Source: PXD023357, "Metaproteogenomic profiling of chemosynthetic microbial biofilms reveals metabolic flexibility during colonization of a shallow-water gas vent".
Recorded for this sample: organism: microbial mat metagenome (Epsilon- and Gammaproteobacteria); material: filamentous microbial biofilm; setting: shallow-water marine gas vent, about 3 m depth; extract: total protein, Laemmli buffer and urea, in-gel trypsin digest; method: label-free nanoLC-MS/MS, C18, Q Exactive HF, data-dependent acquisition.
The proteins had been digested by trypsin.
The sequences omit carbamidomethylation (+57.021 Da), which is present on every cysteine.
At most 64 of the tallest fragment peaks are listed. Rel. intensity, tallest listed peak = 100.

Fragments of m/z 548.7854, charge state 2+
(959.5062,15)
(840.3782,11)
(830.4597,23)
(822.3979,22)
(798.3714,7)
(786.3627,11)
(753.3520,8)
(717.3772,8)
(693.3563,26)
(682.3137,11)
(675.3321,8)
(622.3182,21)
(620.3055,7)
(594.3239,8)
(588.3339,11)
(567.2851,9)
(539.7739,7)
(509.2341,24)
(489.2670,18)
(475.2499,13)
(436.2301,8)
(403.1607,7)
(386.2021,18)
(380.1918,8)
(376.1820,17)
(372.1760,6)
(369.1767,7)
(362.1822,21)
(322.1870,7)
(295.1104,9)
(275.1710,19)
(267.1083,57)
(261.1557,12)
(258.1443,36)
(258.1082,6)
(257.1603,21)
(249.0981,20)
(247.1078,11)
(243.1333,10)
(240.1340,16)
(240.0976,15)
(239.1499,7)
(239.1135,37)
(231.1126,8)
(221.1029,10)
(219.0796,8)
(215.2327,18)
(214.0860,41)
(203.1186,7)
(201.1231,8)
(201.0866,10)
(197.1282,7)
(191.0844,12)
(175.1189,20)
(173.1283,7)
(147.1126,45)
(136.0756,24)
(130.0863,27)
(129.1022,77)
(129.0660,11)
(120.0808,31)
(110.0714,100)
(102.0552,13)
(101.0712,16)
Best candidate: HEIELQEAK, probability 0.99
Calculated mass: 1095.5560 Da
Backbone bonds with an ion: 6 of 8
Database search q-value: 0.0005
Assigned peaks: 147.1126 y1 +K, 475.2499 y4 +QEA, 588.3339 y5 +L, 717.3772 y6 +E, 830.4597 y7 +I, 959.5062 y8 +E, 267.1083 b2 +HE, 380.1918 b3 +I, 509.2341 b4 +E, 622.3182 b5 +L, 129.1022 y1-H2O, 130.0863 y1-NH3, 201.1231 y2-NH3, 249.0981 b2-H2O, 362.1822 b3-H2O, 239.1135 a2, 594.3239 a5, 539.7739 p-H2O^2+, 372.1760 int. EIE, 101.0712 Q immonium, 102.0552 E immonium, 110.0714 H immonium